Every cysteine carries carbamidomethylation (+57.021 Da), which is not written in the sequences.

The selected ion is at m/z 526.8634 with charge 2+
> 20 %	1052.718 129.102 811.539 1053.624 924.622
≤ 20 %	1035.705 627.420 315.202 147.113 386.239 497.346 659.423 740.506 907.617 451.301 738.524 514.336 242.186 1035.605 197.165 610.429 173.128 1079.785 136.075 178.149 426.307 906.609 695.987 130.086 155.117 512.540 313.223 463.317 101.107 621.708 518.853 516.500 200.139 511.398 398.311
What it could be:
1) KLALLKAPAK - 0.99
Chemical formula: C50H93N13O11
Theoretical neutral mass: 1051.7118 Da
Explained intensity: 72%
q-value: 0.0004
Observed mass: 1051.712 Da
Residues whose order the peaks leave open: P8-A9
Fragment assignments:
* 101.107 = a1
* 129.102 = y1-H2O
* 130.086 = y1-NH3
* 147.113 = y1
* 200.139 = y2-H2O
* 242.186 = b2
* 313.223 = b3
* 315.202 = y3
* 386.239 = y4
* 398.311 = a4
* 426.307 = b4
* 514.336 = y5
* 627.420 = y6
* 738.524 = b7
* 740.506 = y7
* 811.539 = y8
* 906.609 = b9
* 924.622 = y9
* 1052.718 = prec

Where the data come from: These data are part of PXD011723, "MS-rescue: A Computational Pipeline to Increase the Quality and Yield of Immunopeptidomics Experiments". Origin (species): Homo sapiens. Keep in mind that nobody digested this sample with a protease before measuring it. Instrument of acquisition: Orbitrap Fusion Lumos.